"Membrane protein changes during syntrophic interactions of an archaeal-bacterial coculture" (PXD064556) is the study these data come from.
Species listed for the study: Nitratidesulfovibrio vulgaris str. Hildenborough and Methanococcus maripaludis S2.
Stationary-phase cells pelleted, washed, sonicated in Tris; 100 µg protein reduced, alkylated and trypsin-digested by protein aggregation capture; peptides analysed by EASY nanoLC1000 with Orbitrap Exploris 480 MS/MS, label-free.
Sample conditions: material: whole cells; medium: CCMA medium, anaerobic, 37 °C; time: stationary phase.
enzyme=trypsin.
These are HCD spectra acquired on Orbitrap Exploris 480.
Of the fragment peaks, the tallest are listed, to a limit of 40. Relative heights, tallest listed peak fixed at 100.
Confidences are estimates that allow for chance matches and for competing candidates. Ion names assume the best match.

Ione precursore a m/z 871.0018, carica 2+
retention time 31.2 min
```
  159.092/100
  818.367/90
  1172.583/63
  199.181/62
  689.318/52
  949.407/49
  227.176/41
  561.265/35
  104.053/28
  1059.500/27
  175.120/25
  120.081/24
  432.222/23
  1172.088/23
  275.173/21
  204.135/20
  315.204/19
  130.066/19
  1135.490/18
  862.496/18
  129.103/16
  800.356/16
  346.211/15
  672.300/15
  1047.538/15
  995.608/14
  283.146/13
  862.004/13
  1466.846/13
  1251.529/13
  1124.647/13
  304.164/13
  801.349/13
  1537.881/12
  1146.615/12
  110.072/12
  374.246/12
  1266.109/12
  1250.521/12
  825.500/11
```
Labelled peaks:
204.135,y2 +GK
275.173,y3 +A
346.211,y4 +A
825.500,b8
995.608,b10 +GI
1124.647,b11 +E
1466.846,b15
1537.881,b16 +A
129.103,y1-H2O
862.004,parent-H2O++
862.496,parent-NH3++
ID: RTVAVNLAGIEGTLAAGK
Reliability: probable, 90%
Alternatives: n/a
Mods: none | Formula: C75H133N23O24 | Calculated mass: 1739.9894 Da | Precursor mass error: -0.2 ppm | Explained intensity: 16% | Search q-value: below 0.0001 | Source protein: Methyl-coenzyme M reductase subunit beta (mcrB, Q6LWZ9) | Precursor neutral mass: 1739.989 Da | Order not fixed by the main ion series: R1-A8, G9-I10, G12-L14, G17-K18